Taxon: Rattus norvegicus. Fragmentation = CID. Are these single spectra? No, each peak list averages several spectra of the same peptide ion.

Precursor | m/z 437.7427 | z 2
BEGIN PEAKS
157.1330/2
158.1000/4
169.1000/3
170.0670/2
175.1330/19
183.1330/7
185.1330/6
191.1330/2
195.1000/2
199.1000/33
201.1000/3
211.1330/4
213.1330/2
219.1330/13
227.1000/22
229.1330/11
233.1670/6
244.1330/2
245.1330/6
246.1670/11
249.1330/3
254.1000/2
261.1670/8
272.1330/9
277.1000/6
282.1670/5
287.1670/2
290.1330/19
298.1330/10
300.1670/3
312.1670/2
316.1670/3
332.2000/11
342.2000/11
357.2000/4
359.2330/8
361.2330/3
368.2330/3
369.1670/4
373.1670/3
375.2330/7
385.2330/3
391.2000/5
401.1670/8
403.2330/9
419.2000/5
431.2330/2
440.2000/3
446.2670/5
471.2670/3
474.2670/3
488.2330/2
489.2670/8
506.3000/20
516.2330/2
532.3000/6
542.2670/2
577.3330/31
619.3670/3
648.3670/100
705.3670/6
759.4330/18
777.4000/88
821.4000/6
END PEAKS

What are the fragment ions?
y3 359.2330
y4 506.3000
y5 577.3330
y6 648.3670
y7 777.4000
b2 227.1000
b3 298.1330
b4 369.1670
b5 516.2330
y3-NH3 342.2000
y4-NH3 489.2670
a2 199.1000
a5 488.2330

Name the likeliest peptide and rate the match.
PEAAFLAR
Match confidence: 99%